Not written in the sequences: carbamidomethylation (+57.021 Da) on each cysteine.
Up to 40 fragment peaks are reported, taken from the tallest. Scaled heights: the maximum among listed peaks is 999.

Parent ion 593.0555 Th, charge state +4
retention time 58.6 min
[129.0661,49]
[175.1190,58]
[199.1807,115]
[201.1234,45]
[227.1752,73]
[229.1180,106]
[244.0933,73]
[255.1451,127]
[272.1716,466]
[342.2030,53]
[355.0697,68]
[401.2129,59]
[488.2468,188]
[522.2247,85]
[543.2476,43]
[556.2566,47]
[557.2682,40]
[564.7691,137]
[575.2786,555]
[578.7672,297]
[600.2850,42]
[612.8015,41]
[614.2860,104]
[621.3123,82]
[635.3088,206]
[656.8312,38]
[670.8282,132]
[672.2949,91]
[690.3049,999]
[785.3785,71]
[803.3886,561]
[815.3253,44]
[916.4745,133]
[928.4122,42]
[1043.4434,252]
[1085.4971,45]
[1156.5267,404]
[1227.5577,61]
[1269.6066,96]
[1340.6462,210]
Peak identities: y1 (175.1190), y2 (272.1716), y3 (401.2129), y4 (488.2468), y5 (575.2786), y6 (690.3049), y7 (803.3886), y8 (916.4745), b2 (129.0661), b3 (244.0933), b8 (815.3253), b9 (928.4122), b10 (1043.4434), b10++ (522.2247), b11 (1156.5267), b11++ (578.7672), b12 (1269.6066), b12++ (635.3088), b13 (1340.6462), b13++ (670.8282), y2-NH3 (255.1451), y5-H2O (557.2682), y6-H2O (672.2949), y7-H2O (785.3785), int(LL-CO) (199.1807), int(LD-CO) (201.1234), int(LL) (227.1752), int(LD) (229.1180), int(LDL) (342.2030)
Likeliest peptide: AGDAAEHYLDLLALLLDSSEPR, secure, 99%
Modifications: none
Matched intensity: 89%
Precursor neutral mass: 2368.193 Da

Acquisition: Taxon: Homo sapiens. Cleavage enzyme: trypsin. Peptide fragmentation: HCD.